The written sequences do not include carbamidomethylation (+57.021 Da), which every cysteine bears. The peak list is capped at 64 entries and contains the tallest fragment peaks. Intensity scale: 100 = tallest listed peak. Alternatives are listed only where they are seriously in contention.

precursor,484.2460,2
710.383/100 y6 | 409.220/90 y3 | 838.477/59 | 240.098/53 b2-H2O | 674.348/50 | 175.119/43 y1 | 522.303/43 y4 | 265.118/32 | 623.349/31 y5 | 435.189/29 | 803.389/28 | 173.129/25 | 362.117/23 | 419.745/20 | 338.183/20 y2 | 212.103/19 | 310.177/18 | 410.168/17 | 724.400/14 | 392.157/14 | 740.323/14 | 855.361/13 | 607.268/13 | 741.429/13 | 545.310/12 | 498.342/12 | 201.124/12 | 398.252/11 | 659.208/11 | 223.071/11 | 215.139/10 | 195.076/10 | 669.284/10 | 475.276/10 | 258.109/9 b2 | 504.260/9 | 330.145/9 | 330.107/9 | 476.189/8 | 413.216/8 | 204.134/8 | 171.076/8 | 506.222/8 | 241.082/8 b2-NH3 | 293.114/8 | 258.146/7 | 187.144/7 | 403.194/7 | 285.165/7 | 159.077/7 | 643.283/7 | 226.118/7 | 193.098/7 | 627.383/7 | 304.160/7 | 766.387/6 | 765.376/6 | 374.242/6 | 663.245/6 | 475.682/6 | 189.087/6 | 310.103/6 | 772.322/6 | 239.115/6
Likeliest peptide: EQSTIAYR
Confidence: 0.99
PTMs: none
Formula: C41H66N12O15
Precursor mass error: +0.4 ppm
Explained intensity: 36%
Cleavages seen: 6 of 7
Protein: Large ribosomal subunit protein uL3 (rplC, O66431)
Observed mass: 966.477 Da
Peptide ends: one end was not made by the enzyme
Residues whose order the peaks leave open: E1-Q2

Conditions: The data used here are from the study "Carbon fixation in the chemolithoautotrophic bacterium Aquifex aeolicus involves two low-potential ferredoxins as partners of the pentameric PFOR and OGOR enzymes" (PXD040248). The sample analysed here came from Aquifex aeolicus. Experimental condition: strain: VF5; material: cells; medium: SME mineral medium with thiosulfate under H2/CO2; time: late exponential phase; extract: total protein extract (5% SDS), S-Trap digestion. Digestion protease: trypsin. Instrument and fragmentation method: Q Exactive, HCD.